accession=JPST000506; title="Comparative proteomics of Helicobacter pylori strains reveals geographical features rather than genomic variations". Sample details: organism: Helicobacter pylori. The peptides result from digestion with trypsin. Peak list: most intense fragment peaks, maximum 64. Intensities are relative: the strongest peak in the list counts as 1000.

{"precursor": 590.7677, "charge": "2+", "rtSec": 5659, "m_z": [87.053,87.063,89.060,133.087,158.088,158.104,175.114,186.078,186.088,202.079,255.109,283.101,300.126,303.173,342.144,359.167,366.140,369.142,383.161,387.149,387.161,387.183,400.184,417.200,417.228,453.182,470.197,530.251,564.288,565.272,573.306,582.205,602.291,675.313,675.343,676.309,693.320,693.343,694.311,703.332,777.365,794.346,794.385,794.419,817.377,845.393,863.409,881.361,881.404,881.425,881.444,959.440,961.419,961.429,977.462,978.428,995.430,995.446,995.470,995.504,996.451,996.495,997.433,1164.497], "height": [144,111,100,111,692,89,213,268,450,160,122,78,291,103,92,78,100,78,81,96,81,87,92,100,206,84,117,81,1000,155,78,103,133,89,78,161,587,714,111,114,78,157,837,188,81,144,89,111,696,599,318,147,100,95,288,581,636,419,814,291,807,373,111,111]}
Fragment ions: b2 = 186.088 | b3-NH3 = 283.101 | b3 = 300.126 | y2 = 303.173 | a4 = 359.167 | b4 = 387.161 | y3 = 417.228 | b5-H2O = 470.197 | y4 = 564.288 | y5-H2O = 675.313 | y5-NH3 = 676.309 | y5 = 693.343 | y6-NH3 = 777.365 | y6 = 794.385 | y7-H2O = 863.409 | y7 = 881.404 | y8-H2O = 977.462 | y8-NH3 = 978.428 | y8 = 995.446
Best match: (cam)-GANSTEFNQR
Chance of being right: 70%
Precursor neutral mass: 1179.521 Da